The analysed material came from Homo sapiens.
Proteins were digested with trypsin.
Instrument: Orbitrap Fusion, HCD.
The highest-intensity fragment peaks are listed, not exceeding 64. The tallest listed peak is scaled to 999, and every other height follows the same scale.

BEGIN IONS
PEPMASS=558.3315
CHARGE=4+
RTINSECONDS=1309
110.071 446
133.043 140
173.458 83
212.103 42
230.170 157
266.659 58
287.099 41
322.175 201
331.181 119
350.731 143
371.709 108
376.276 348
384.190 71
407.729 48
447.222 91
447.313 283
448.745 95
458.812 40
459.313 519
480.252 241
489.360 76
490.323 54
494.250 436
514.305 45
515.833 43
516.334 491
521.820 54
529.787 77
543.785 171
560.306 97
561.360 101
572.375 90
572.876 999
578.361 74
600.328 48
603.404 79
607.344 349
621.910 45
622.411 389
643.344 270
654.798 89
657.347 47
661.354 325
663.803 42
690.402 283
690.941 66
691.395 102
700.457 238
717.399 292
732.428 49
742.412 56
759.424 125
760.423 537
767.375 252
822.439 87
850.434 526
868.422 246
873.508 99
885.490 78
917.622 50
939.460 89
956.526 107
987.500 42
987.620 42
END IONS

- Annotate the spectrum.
  376.276 -> y1 | 917.622 -> y4 | 459.313 -> y4²⁺ | 516.334 -> y5²⁺ | 572.876 -> y6²⁺ | 622.411 -> y7²⁺ | 690.941 -> y8²⁺ | 514.305 -> y9³⁺ | 490.323 -> b2 | 561.360 -> b3 | 690.402 -> b4 | 850.434 -> b5 | 987.500 -> b6 | 494.250 -> b6²⁺ | 543.785 -> b7²⁺ | 600.328 -> b8²⁺ | 657.347 -> b9²⁺ | 822.439 -> a5 | 212.103 -> internal NP | 110.071 -> imm. H | 133.043 -> imm. C(cam) | 230.170 -> whole tag

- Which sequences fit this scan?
  [TMT6plex]-LFAEC[Carbamidomethyl]HVINPSK[TMT6plex]K[TMT6plex]
P(correct): 99%

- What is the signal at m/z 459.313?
  m/z 459.313 is due to y4²⁺, that is, the last 4 residues (PSKK), charge 2+.

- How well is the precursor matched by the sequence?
  Error in ppm: +2.5 (calculated m/z 558.3301).